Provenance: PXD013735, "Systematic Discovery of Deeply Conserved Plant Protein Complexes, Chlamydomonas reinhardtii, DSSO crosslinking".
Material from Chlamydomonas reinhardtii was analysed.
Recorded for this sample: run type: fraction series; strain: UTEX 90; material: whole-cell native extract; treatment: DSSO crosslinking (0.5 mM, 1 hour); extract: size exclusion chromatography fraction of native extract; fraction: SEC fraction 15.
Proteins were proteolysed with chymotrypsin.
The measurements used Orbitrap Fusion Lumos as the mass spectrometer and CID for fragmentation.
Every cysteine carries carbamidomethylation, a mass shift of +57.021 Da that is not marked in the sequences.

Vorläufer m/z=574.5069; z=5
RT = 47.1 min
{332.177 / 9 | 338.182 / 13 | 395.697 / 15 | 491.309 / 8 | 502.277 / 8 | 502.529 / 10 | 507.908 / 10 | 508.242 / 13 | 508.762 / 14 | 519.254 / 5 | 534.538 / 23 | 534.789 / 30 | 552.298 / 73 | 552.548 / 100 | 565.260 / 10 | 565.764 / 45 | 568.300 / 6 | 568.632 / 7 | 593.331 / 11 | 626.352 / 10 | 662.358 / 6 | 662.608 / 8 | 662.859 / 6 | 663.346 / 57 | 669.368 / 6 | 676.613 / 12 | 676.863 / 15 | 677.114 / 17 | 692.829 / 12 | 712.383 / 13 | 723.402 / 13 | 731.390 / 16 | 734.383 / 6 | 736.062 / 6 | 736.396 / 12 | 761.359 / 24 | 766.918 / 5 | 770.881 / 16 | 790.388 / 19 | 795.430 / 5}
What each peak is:
663.346  y7+
332.177  y7++
734.383  y8+ +A
593.331  b16+++
626.352  b17+++ +V
669.368  b18+++ +E
712.383  b19+++ +E
736.062  b20+++ +A
736.396  b20+++ iso1
Match: SARRARAPRAEVEEVVVEEAPKAGSGF
Probability: 0.60
Other possibilities: another sequence or form, 0.40
Measured neutral mass: 2867.498 Da